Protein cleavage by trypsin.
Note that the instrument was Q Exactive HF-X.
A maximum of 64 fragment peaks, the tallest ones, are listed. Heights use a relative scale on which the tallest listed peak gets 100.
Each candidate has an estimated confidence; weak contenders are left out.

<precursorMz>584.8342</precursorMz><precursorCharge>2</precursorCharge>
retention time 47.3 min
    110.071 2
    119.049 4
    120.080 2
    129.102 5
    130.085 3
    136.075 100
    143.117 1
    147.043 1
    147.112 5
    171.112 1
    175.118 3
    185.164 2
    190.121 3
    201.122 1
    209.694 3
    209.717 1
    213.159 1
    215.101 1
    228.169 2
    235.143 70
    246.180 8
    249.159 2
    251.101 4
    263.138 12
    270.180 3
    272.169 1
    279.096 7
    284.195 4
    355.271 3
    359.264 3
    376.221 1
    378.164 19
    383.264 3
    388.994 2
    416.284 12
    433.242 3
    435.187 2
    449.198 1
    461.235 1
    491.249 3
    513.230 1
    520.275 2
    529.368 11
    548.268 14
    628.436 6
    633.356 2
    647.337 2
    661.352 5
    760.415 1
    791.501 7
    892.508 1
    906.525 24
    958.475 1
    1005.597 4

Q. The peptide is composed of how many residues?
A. Residues: 10.

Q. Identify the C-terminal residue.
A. K = lysine.

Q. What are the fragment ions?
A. {"147.112": "y1", "246.180": "y2", "359.264": "y3", "416.284": "y4", "529.368": "y5", "628.436": "y6", "791.501": "y7", "906.525": "y8", "1005.597": "y9", "263.138": "b2", "378.164": "b3", "129.102": "y1-H2O", "130.085": "y1-NH3", "228.169": "y2-H2O", "235.143": "a2", "143.117": "internal LG-CO", "171.112": "internal LG", "185.164": "internal VL-CO", "213.159": "internal VL", "215.101": "internal VD", "251.101": "internal DY-CO", "270.180": "internal VLG", "279.096": "internal DY", "284.195": "internal LGI", "376.221": "internal YVL", "383.264": "internal VLGI", "433.242": "internal YVLG", "491.249": "internal DYVL", "136.075": "Y immonium"}

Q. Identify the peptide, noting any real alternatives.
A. YVDYVLGIVK
Certainty: 99%

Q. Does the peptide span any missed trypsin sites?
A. Count: 0.

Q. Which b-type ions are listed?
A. b2 and b3.

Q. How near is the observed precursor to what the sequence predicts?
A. The computed m/z is 584.8343; the error is therefore -0.1 ppm.

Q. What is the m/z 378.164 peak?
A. The peak at m/z 378.164 is assigned to b3, which represents the first 3 residues (YVD), charge 1+.